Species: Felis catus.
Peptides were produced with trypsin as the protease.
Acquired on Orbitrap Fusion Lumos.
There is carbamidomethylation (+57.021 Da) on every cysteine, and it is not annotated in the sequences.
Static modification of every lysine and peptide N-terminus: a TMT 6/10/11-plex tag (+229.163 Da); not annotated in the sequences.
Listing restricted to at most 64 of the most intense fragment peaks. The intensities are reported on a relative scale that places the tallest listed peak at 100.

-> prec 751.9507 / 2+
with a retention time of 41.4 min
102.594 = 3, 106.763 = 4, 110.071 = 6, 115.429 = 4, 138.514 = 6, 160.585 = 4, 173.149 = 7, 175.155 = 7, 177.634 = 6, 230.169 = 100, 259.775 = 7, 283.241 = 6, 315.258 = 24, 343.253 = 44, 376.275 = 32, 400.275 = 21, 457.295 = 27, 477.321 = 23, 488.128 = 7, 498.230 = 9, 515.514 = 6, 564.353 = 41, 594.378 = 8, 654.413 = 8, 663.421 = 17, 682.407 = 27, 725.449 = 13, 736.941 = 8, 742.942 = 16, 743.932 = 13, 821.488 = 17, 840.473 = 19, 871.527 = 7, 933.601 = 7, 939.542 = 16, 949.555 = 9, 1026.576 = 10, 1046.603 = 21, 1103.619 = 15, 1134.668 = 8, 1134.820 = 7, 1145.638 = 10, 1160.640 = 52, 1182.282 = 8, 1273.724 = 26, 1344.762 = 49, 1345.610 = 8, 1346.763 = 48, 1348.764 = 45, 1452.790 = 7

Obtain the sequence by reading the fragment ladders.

Converting the precursor at m/z 751.9507 (2+) to neutral mass gives 1501.887 Da.

For the y series, read from the C-terminus and start from water plus a proton (19.018):
y1 376.275: +357.257 = K(+229.16)
y2 477.321: +101.046 = T
y3 564.353: +87.032 = S
y4 663.421: +99.068 = V
y6 821.488: +158.067 = a gap that may be A + S, or G + T (this step gives no order)
y7 949.555: +128.067 = Q
y8 1046.603: +97.048 = P
y9 1103.619: +57.016 = G
y10 1160.640: +57.021 = G
Delta mass, final y ion to intact peptide (MH+): 342.25 = L/I with the terminal +229.16

With a proton (1.007) as the starting point, the b ladder from the N-terminus reads:
b1 343.253: +342.246 = L/I with the terminal +229.16
b2 400.275: +57.022 = G
b3 457.295: +57.020 = G
b5 682.407: +225.112 = a gap that may be P + Q (this step gives no order)
b7 840.473: +158.066 = a gap that may be A + S, or G + T (this step gives no order)
b8 939.542: +99.069 = V
b9 1026.576: +87.034 = S
Step from the last b ion to MH+ less water: 458.31 = a gap that may be K(+229.16) + T (this step gives no order)

These singly charged ions give only part of the sequence: LGGPQ[158.066]VSTK. L stands for leucine or isoleucine, which have the same mass.

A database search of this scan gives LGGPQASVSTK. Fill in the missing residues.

Gap 158.066 -> AS (158.069)
Its calculated mass is 1501.887 Da, and the precursor gives 1501.887.

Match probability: 0.99
Peaks accounted for:
376.275  y1
477.321  y2
564.353  y3
663.421  y4
821.488  y6
949.555  y7
1046.603  y8
1103.619  y9
1160.640  y10
343.253  b1
400.275  b2
457.295  b3
682.407  b5
840.473  b7
939.542  b8
1026.576  b9
315.258  a1
654.413  a5
742.942  prec-18^2+
230.169  intact tag